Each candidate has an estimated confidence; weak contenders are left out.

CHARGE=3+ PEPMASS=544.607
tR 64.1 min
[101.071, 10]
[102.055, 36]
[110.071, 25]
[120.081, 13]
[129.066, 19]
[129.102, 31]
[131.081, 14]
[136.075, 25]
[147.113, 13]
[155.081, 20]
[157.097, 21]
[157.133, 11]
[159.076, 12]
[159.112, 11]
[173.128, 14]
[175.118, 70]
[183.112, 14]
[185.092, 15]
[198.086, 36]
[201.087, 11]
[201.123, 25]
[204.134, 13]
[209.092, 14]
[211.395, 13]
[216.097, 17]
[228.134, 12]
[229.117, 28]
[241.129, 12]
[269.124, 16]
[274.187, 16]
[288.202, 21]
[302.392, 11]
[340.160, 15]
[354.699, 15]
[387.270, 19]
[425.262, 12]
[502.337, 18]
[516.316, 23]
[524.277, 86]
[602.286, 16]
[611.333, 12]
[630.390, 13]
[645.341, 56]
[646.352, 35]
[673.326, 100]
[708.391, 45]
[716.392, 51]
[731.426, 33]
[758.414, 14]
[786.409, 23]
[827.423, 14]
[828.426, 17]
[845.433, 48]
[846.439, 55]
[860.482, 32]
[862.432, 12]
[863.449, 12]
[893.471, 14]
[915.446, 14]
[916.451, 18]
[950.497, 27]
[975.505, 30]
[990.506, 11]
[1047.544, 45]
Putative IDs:
* AGSAGGPSPGGGAPWHLR: 99%
PTMs: none
Formula: C71H106N24O21
Calculated monoisotopic mass: 1630.7964 Da
Share of listed intensity explained: 31%
Bond coverage: 10 of 17
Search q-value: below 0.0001
Residues the ladder does not order: A1-G2, A4-S8, G11-A13
Peak identities: a2 (101.071); Imm-H (110.071); b2 (129.066); y1 (175.118); b3-H2O (198.086); b3 (216.097); b4-H2O (269.124); y2 (288.202); PGGGA internal (340.160); y5^2 (354.699); y3 (425.262); y10^2 (524.277); y4 (611.333); y5 (708.391); y8 (893.471); y9 (950.497); y10 (1047.544)

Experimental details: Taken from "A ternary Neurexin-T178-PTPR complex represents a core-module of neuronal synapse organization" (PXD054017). Species in the dataset: Mus musculus and Rattus norvegicus. Recorded for this sample: material: brain membrane fraction; treatment: none (input membranes); method: Q Exactive HF-X, HCD top25. Cleavage enzyme: trypsin. Precursors were fragmented using HCD.